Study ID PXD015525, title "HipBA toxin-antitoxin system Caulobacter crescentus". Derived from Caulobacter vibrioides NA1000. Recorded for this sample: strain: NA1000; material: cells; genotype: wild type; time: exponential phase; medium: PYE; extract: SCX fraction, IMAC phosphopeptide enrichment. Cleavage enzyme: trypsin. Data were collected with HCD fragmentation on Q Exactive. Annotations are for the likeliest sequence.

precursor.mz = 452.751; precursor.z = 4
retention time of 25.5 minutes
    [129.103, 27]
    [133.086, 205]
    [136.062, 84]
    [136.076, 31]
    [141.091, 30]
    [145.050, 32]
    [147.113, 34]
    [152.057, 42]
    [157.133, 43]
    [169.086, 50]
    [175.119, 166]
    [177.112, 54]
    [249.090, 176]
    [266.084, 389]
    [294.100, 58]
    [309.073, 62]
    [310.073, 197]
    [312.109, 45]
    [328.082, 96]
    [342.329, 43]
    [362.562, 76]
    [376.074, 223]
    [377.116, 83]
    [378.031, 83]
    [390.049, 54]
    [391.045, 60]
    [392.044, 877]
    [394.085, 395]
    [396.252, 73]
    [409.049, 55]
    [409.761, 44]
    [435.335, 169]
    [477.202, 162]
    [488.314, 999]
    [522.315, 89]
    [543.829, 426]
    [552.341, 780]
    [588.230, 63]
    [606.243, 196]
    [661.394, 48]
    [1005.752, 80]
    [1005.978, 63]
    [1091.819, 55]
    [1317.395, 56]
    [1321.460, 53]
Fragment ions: 175.119 [y1 +R]; 522.315 [y4 +PHL]; 396.252 [y6++ +LR]; 488.314 [y8++ +AI]; 552.341 [y9++ +Q]; 249.090 [b2 +M(+15.99)T]; 477.202 [b4 +LD]; 606.243 [b5 +E]; 661.394 [y5-NH3]; 543.829 [y9-NH3++]; 588.230 [b5-H2O]
Best hit: M(+15.99)TLDEVQAILRPHLR (confidence 0.99)
Formula: C78H134N24O23S; Theoretical neutral mass: 1806.9774 Da; Explained intensity: 45%; Bond coverage: 8 of 14; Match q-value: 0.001; Source protein: Chromosomal replication initiator protein DnaA (dnaA, B8GWW5); Observed mass: 1806.975 Da